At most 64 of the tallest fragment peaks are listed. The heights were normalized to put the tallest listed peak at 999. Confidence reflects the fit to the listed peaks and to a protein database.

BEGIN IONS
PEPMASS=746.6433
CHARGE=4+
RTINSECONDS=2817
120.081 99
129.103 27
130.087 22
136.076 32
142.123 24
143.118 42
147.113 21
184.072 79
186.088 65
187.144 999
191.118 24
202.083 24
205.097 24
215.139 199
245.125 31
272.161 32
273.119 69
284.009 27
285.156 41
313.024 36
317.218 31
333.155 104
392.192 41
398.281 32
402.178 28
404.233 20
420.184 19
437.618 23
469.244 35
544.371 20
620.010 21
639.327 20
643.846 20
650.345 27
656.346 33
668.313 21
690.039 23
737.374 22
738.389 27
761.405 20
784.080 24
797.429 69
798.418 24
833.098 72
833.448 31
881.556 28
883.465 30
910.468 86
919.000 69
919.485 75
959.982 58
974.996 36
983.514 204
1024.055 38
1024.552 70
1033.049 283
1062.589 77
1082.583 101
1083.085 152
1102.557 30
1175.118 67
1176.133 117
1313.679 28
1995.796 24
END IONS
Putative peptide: TLGSGAFGQVVEATAHGLSHSQATMKVAVK via the M+1 peak
Probability: 90%
PTMs: none
Calculated monoisotopic mass: 2981.5393 Da
Backbone bonds with an ion: 13 of 29
Measured neutral mass: 2982.544 Da (M+1 peak)
What each peak is:
* 147.113 = y1 +K
* 317.218 = y3 +AV
* 1062.589 = y10
* 643.846 = y12^2+ +SH
* 797.429 = y15^2+ +HGL
* 883.465 = y17^2+ +TA
* 919.000 = y18^2+ +A
* 983.514 = y19^2+ +E
* 1033.049 = y20^2+ +V
* 1082.583 = y21^2+ +V
* 1175.118 = y23^2+ +GQ
* 215.139 = b2 +TL
* 272.161 = b3 +G
* 129.103 = y1-H2O
* 130.087 = y1-NH3
* 910.468 = y18-NH3^2+
* 974.996 = y19-NH3^2+
* 1024.055 = y20-H2O^2+
* 469.244 = b6-H2O
* 187.144 = a2
* 184.072 = GSG-H2O internal
* 186.088 = GQ internal
* 202.083 = GSG internal
* 205.097 = FG internal
* 273.119 = GSGA internal
* 285.156 = GQV internal
* 333.155 = FGQ internal
* 120.081 = Imm-F
* 1024.552 = y20-H2O^2+ 13C
* 1083.085 = y21^2+ 13C

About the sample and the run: This one is from Homo sapiens. Protein cleavage by trypsin. Note that fragmentation was by HCD.